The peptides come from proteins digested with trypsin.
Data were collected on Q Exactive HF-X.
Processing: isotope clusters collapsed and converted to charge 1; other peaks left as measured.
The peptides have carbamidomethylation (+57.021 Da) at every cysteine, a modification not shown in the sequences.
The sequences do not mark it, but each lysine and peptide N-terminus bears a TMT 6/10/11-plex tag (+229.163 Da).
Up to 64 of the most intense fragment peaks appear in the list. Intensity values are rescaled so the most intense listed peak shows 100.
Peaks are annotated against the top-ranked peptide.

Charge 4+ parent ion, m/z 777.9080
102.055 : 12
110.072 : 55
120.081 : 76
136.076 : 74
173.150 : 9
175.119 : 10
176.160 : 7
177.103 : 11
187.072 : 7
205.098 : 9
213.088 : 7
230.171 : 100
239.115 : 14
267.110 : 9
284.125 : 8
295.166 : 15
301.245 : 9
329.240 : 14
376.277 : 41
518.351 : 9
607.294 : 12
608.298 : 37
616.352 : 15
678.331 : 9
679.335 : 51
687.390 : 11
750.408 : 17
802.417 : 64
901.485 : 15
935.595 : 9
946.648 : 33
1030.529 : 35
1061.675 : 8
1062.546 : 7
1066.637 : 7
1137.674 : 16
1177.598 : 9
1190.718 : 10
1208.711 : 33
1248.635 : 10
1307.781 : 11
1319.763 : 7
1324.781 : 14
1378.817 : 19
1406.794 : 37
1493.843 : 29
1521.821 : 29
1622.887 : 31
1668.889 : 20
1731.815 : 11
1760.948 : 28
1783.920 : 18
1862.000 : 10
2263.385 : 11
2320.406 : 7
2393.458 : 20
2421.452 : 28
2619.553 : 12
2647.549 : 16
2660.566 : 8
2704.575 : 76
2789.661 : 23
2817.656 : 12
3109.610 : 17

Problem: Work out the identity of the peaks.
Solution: 376.277 [y1], 935.595 [y4], 1066.637 [y5], 1137.674 [y6], 1208.711 [y7], 1307.781 [y8], 1378.817 [y9], 1493.843 [y10], 1622.887 [y11], 329.240 [b1], 616.352 [b4], 687.390 [b5], 802.417 [b6], 901.485 [b7], 1030.529 [b8], 1177.598 [b9], 1248.635 [b10], 301.245 [a1], 102.055 [E immonium], 110.072 [H immonium], 120.081 [F immonium], 230.171 [intact tag]

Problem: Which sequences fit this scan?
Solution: VTGEADVEFATHEDAVAAMSKDK
How sure: highly likely

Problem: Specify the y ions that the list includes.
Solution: y1, y4, y5, y6, y7, y8, y9, y10 and y11.